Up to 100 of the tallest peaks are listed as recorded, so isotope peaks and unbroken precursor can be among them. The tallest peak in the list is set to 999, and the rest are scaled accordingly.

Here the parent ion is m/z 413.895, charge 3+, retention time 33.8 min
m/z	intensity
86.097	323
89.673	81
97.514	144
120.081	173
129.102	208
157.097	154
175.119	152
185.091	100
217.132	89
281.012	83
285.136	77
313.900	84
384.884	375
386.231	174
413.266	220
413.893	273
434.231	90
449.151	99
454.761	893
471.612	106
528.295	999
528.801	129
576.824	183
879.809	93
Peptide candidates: {"SPFHRQQIAR": "99%"}
PTMs: none
Cleavages seen: 5 of 9
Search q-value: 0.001
Measured neutral mass: 1238.663 Da
Stretches of unproven order: R5-A9
Ion assignments: 86.10 immonium L/I, 120.08 immonium F, 157.10 a2+, 175.12 y1+, 185.09 b2+, 285.14 int(FH), 384.88 y9+++, 386.23 y6++, 413.89 prec+++, 454.76 y7++, 528.30 y8++, 528.80 y8++ isotope, 576.82 y9++

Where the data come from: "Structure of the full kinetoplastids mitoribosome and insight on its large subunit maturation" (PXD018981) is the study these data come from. Species listed for the study: Leishmania tarentolae and Trypanosoma cruzi cruzi. The proteins had been digested by trypsin. Spectrometer: Q Exactive.